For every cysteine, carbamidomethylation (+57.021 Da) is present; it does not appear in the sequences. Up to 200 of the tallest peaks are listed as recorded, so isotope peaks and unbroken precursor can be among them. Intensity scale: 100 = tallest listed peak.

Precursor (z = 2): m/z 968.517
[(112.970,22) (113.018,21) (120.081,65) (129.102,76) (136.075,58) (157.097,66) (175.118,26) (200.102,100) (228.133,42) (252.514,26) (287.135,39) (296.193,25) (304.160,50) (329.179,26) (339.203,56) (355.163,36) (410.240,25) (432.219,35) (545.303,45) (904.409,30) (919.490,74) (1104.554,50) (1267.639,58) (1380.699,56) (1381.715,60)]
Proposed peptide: GVAQSILYNAFNIIQER (prob. 0.99)
Modifications: none | Molecular formula: C87H138N24O26 | Theoretical neutral mass: 1935.0214 Da | Explained intensity: 65% | Bonds covered: 8 of 16 | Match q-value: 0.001 | Residues the ladder does not order: G1-V2, Q4-L7, Y8-A10, F11-I13
Assigned peaks:
120.08  imm. F
129.10  a2
136.08  imm. Y
157.10  b2
175.12  y1
200.10  int. AQ
228.13  b3
287.14  y2-NH3
304.16  y2
329.18  int. QSI
432.22  y3
545.30  y4
919.49  y7
1267.64  y10

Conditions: For digestion, trypsin was used. MS instrument: Q Exactive. Peaks come from MaxQuant's processed lists, in which most multiply charged fragments are given as 1+.